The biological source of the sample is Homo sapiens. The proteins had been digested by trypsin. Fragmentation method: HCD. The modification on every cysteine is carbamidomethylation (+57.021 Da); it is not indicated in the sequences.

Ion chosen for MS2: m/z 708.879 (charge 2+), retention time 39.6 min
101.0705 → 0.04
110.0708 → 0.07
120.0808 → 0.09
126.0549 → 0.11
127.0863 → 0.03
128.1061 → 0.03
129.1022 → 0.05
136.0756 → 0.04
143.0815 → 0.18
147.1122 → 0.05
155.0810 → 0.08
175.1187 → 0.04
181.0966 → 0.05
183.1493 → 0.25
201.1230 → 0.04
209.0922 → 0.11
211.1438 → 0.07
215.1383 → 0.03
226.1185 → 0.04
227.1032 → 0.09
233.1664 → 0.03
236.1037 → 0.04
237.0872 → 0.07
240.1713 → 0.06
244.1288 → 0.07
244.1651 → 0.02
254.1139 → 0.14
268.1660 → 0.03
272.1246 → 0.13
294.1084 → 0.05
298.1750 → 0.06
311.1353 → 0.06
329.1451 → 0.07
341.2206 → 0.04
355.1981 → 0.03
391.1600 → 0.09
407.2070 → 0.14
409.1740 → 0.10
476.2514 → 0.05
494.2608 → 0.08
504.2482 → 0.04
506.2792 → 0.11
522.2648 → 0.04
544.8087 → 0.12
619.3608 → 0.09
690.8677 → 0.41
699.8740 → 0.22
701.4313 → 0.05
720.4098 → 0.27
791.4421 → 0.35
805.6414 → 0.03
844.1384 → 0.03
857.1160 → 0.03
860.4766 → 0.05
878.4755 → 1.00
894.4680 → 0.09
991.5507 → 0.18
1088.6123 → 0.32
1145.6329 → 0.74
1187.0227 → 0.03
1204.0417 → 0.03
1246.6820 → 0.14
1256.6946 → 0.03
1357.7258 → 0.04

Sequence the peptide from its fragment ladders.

The precursor is at m/z 708.879, its charge is 2+, and its neutral mass is 1415.743 Da.

The y ions, taken from the C-terminus, build up from water plus a proton (19.018):
y1 175.1187: +156.1009 = R
y3 407.2070: +232.0883 = maybe M + T; order not shown
y4 506.2792: +99.0722 = V
y5 619.3608: +113.0816 = L/I
y6 720.4098: +101.0490 = T
y7 791.4421: +71.0323 = A
y8 878.4755: +87.0334 = S
y9 991.5507: +113.0752 = L/I
y10 1088.6123: +97.0616 = P
y11 1145.6329: +57.0206 = G
y12 1246.6820: +101.0491 = T
Beyond the last y ion, up to the whole peptide (MH+): 170.07 = Q with the terminal +42.01

b ladder (N-terminus first), start = proton (1.007):
b2 272.1246: +271.1173 = maybe D + R; order not shown
b3 329.1451: +57.0205 = G

Combined: (ac)-QTGPLSATLV(232.0883 Da)R. These steps give only the mass of each gap. Leu and Ile weigh the same, so both are written L.

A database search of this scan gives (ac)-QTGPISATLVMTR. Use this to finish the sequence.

232.0883: MT, 232.088 by calculation
The peptide's calculated mass is 1415.744 Da.

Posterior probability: 99%
Identified fragments: 175.1187 is y1; 407.2070 is y3; 506.2792 is y4; 619.3608 is y5; 720.4098 is y6; 791.4421 is y7; 878.4755 is y8; 991.5507 is y9; 1088.6123 is y10; 544.8087 is y10++; 1145.6329 is y11; 1246.6820 is y12; 272.1246 is b2; 329.1451 is b3; 254.1139 is b2-H2O; 311.1353 is b3-H2O; 409.1740 is b4-NH3; 143.0815 is a1; 244.1288 is a2; 699.8740 is p-H2O++; 127.0863 is internal-GP-CO; 155.0810 is internal-GP; 183.1493 is internal-PI-CO; 201.1230 is internal-IS; 211.1438 is internal-PI; 215.1383 is internal-TL; 268.1660 is internal-GPI; 298.1750 is internal-PIS; 355.1981 is internal-GPIS; 101.0705 is Imm-Q